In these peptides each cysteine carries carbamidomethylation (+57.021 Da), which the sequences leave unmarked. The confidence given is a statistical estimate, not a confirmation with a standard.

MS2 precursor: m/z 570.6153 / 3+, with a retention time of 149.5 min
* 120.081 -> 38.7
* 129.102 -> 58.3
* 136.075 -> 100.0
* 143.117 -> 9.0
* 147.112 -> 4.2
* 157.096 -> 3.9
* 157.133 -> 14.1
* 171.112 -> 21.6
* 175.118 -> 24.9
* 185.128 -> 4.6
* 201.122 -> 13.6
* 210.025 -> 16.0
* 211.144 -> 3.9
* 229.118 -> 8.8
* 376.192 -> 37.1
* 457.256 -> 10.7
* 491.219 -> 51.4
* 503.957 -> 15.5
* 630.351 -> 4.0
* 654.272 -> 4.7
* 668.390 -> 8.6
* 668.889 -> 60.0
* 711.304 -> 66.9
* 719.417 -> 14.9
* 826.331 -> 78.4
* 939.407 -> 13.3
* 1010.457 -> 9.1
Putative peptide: VALDTSIALDGYDSNR
Conf.: secure
Could also be: none close
Mods: none; Formula: C72H116N20O28; Calculated mass: 1708.8268 Da; Cleavages seen: 9 of 15; Organism: Pseudomonas putida; Neutral mass: 1708.824 Da; Residues whose order the peaks leave open: V1-A2, L3-I7, S14-N15
Peak labels: imm(Y) = 136.075 | a2 = 143.117 | AL-28 internal = 157.133 | b2 = 171.112 | y1 = 175.118 | AL internal = 185.128 | SI internal = 201.122 | LD internal = 229.118 | y3 = 376.192 | y4 = 491.219 | y5 = 654.272 | y6 = 711.304 | y7 = 826.331 | y8 = 939.407 | y9 = 1010.457

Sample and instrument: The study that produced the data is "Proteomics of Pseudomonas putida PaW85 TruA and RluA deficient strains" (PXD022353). Sample: Pseudomonas putida KT2440. Recorded for this sample: strain: PaW85 (KT2440 isogenic); material: whole cells; genotype: rluA deletion; medium: M9 glucose + casamino acids; time: mid-log phase. Digestion was done with trypsin. Measured on LTQ Orbitrap XL.